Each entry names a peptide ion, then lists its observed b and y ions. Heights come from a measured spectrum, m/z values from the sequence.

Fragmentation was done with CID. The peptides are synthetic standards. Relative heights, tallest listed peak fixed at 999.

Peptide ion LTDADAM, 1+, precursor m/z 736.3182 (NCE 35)
215.139 10 b2
330.166 50 b3
336.122 10 y3
401.203 120 b4
407.159 20 y4
516.230 539 b5
522.186 80 y5
587.267 999 b6
623.234 20 y6

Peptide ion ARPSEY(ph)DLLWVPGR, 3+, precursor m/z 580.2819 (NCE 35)
175.119 30 y1
214.634 20 y4 2+
307.674 110 y5 2+
325.198 10 b3
329.193 260 y3
364.216 40 y6 2+
412.230 30 b4
420.758 10 y7 2+
428.262 270 y4
450.168 20 b7 2+
478.272 60 y8 2+
506.710 160 b8 2+
541.273 180 b5
563.252 999 b9 2+
599.786 20 y9 2+
614.341 440 y5
656.292 430 b10 2+
664.308 10 y10 2+
705.826 430 b11 2+
727.425 40 y6
754.353 20 b12 2+
756.350 180 y12 2+
782.863 30 b13 2+
784.303 30 b6
834.401 20 y13 2+
840.509 30 y7
899.329 60 b7
955.536 40 y8
1012.414 130 b8
1125.498 90 b9

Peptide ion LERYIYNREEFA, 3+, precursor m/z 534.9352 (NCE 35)
237.123 70 y2
338.195 30 b5 2+
419.727 40 b6 2+
464.712 50 y7 2+
476.748 20 b7 2+
554.799 60 b8 2+
562.298 10 b4
619.320 70 b9 2+
651.310 20 y5
675.382 60 b5
680.836 20 y10 2+
683.841 999 b10 2+
745.357 20 y11 2+
757.375 639 b11 2+
765.353 60 y6
928.416 30 y7

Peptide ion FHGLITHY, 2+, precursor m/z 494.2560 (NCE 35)
182.081 110 y1
284.666 10 b5 2+
285.135 769 b2
319.140 100 y2
335.190 40 b6 2+
342.156 70 b3
403.719 310 b7 2+
420.188 90 y3
420.722 519 y7 2+
455.240 80 b4
533.272 100 y4
568.324 60 b5
646.356 60 y5
669.372 100 b6
703.377 999 y6
806.431 100 b7
840.436 20 y7

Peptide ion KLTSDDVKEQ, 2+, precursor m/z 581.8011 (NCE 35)
242.186 232 b2
276.119 116 y2
343.234 70 b3
380.198 23 b7 2+
404.214 325 y3
444.245 46 b8 2+
503.282 976 y4
508.767 465 b9 2+
517.754 232 y9 2+
545.293 302 b5
618.309 325 y5
660.320 859 b6
733.336 209 y6
759.388 488 b7
820.368 372 y7
887.483 813 b8
921.416 999 y8
1016.526 418 b9
1034.500 651 y9

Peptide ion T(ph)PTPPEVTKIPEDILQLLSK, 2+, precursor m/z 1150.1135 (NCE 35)
460.313 10 y4
588.372 10 y5
701.456 10 y6
814.540 70 y7
912.030 30 y16 2+
920.461 10 b16 2+
929.567 20 y8
960.556 999 y17 2+
977.003 10 b17 2+
1011.080 350 y18 2+
1031.481 10 b9
1033.545 10 b18 2+
1058.609 10 y9
1059.606 539 y19 2+
1077.061 30 b19 2+
1155.662 120 y10
1268.746 60 y11
1396.841 20 y12
1485.687 10 b13
1497.889 40 y13
1596.957 30 y14
1823.052 10 y16
1920.105 30 y17

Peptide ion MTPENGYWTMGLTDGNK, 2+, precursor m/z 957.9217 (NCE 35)
318.177 10 y3
534.252 30 y5
704.357 70 y7
793.319 10 b7
835.398 40 y8
841.878 999 y15 2+
892.401 30 y16 2+
936.445 90 y9
979.398 20 b8
1122.525 80 y10
1211.486 20 b10
1285.588 20 y11
1342.610 30 y12
1381.592 10 b12
1456.653 30 y13
1682.748 20 y15

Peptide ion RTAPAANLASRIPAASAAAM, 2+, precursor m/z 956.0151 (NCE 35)
329.193 48 b3
363.170 12 y4
426.246 12 b4
450.202 24 y5
477.262 24 b10 2+
497.283 59 b5
521.239 24 y6
523.277 36 y11 2+
555.312 333 b11 2+
558.795 24 y12 2+
568.320 95 b6
611.854 59 b12 2+
660.381 24 b13 2+
672.359 24 y14 2+
682.363 297 b7
689.329 178 y8
695.899 83 b14 2+
731.418 95 b15 2+
743.396 24 y16 2+
774.934 131 b16 2+
791.922 24 y17 2+
795.447 166 b8
802.413 143 y9
810.452 166 b17 2+
845.971 380 b18 2+
866.484 274 b9
877.965 24 y19 2+
881.490 999 b19 2+
958.514 12 y10
1045.546 119 y11
1109.617 83 b11
1116.583 190 y12
1222.702 59 b12
1229.667 155 y13
1343.710 95 y14
1414.747 95 y15
1485.784 36 y16
1582.837 285 y17
1653.874 250 y18
1754.922 202 y19

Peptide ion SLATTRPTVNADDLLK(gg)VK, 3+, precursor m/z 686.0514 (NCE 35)
201.123 40 b2
246.181 30 y2
272.160 40 b3
357.747 10 y5 2+
373.208 30 b4
464.267 20 b9 2+
472.774 20 y7 2+
488.319 250 y3
508.293 40 y8 2+
521.288 70 b10 2+
556.807 80 b11 2+
565.314 80 y9 2+
601.403 250 y4
614.320 50 b12 2+
614.848 50 y10 2+
630.357 110 b6
665.372 30 y11 2+
671.833 100 b13 2+
714.487 230 y5
727.410 20 b7
728.376 150 b14 2+
784.918 60 b15 2+
791.949 100 y13 2+
828.457 30 b8
829.514 100 y6
842.473 160 y14 2+
892.997 350 y15 2+
905.987 80 b16 2+
927.526 100 b9
928.515 999 y16 2+
944.541 150 y7
955.521 130 b17 2+
1015.578 50 y8
1041.569 20 b10
1112.606 10 b11
1129.621 30 y9
1342.660 20 b13
1568.828 20 b15

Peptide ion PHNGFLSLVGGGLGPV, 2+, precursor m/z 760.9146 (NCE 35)
215.139 30 y2
235.119 10 b2
272.160 110 y3
385.245 40 y4
406.183 10 b4
442.266 50 y5
483.264 20 b9 2+
499.287 80 y6
540.285 10 b11 2+
553.252 90 b5
556.309 320 y7
568.796 30 b12 2+
625.338 210 b13 2+
653.849 180 b14 2+
655.377 250 y8
666.336 290 b6
702.375 999 b15 2+
712.388 130 y15 2+
753.368 10 b7
768.461 30 y9
855.493 150 y10
866.452 200 b8
965.520 659 b9
968.578 110 y11
1022.542 130 b10
1079.563 90 b11
1136.585 80 b12
1172.667 10 y13
1249.669 290 b13
1286.710 20 y14
1306.690 390 b14

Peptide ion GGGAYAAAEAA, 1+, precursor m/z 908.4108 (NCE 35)
432.209 40 y5
477.209 80 b6
503.246 40 y6
548.246 110 b7
619.283 170 b8
748.326 559 b9
819.363 999 b10